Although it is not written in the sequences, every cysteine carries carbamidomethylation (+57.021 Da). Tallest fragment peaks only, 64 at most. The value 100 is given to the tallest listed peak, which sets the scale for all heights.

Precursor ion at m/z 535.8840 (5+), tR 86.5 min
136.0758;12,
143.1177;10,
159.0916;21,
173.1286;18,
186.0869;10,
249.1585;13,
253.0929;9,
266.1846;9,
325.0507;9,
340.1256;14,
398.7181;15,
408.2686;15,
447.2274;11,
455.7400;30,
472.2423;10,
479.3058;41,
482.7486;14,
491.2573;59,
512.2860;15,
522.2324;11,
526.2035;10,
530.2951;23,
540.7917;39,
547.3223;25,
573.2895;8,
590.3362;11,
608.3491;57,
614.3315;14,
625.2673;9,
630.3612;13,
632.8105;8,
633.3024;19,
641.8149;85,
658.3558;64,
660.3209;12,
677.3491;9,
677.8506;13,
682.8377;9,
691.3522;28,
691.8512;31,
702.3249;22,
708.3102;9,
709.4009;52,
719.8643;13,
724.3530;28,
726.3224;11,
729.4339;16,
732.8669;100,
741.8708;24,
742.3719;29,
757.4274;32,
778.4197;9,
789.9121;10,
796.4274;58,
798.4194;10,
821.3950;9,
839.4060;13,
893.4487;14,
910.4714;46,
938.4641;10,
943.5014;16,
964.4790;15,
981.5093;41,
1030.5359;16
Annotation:
408.2686	y3
479.3058	y4
608.3491	y5
709.4009	y6
796.4274	y7
398.7181	y7^2
910.4714	y8
455.7400	y8^2
981.5093	y9
491.2573	y9^2
540.7917	y10^2
266.1846	b2
530.2951	b4
658.3558	b5
757.4274	b6
943.5014	b7
1030.5359	b8
641.8149	b10^2
691.3522	b11^2
741.8708	b12^2
798.4194	b13^2
590.3362	y5-H2O
778.4197	y7-H2O
893.4487	y8-NH3
447.2274	y8-NH3^2
964.4790	y9-NH3
482.7486	y9-NH3^2
249.1585	b2-NH3
512.2860	b4-H2O
632.8105	b10-H2O^2
633.3024	b10-NH3^2
682.8377	b11-NH3^2
732.8669	b12-H2O^2
630.3612	a5
729.4339	a6
186.0869	int AN
253.0929	int HD
340.1256	int SHD
526.2035	int WSHD
136.0758	imm Y
159.0916	imm W
691.8512	b11^2 13C
742.3719	b12^2 13C
Best match: VR[Label:13C(6)15N(4)]YTQVWSHDVTIVANSTEASR[Label:13C(6)15N(4)]K[Label:13C(6)15N(2)]
Confidence in the match: 99%
Modified residues: a heavy SILAC label on R2, a heavy SILAC label on R22 and a heavy SILAC label on K23; Molecular formula: C97[13C]18H183N25[15N]10O37; Calculated monoisotopic mass: 2674.3821 Da; Precursor mass error: +0.5 ppm; Explained intensity: 81%; Backbone bonds with an ion: 17 of 22; Measured neutral mass: 2674.384 Da; Order not shown by the fragments: V1-R2, Y3-T4, H9-D10, S21-K23

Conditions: Digestion protease: trypsin. Recorded with HCD fragmentation (instrument: Orbitrap Fusion).